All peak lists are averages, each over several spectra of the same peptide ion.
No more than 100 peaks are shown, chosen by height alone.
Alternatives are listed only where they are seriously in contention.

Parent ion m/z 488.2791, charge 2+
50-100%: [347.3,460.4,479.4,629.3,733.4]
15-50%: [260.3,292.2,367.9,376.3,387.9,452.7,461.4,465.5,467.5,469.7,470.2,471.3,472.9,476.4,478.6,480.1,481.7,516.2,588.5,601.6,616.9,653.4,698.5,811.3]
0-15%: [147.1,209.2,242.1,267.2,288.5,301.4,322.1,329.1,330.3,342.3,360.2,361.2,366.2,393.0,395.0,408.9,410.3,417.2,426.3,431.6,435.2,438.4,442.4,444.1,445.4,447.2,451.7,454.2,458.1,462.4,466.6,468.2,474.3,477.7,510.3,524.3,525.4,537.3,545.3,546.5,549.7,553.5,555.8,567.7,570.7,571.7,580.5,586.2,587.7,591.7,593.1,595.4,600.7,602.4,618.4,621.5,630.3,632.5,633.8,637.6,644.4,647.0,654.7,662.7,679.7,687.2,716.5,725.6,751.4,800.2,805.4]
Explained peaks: y1 (147.1); y2 (260.3); y3 (347.3); y4 (460.4); y5 (588.5); y6 (751.4); y6²⁺ (376.3); b4 (516.2); b5 (629.3); b6 (716.5); y4-H2O (442.4); b6-H2O (698.5); a3 (360.2); precursor-H2O²⁺ (479.4); y4 iso1 (461.4); b5 iso1 (630.3)
Possible sequences: {"Q(-17.03)LYQLSLK": "99%"}
Formula: C46H74N10O13
Calculated mass: 974.5437 Da
Bonds covered: 6 of 7
From protein: TPR repeat protein oca3 (oca3, O60110)
Taxon: Schizosaccharomyces pombe

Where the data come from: The biological source of the sample is Schizosaccharomyces pombe. Peptide fragmentation: CID. Low-resolution MS/MS; allow 0.5 m/z on fragment masses.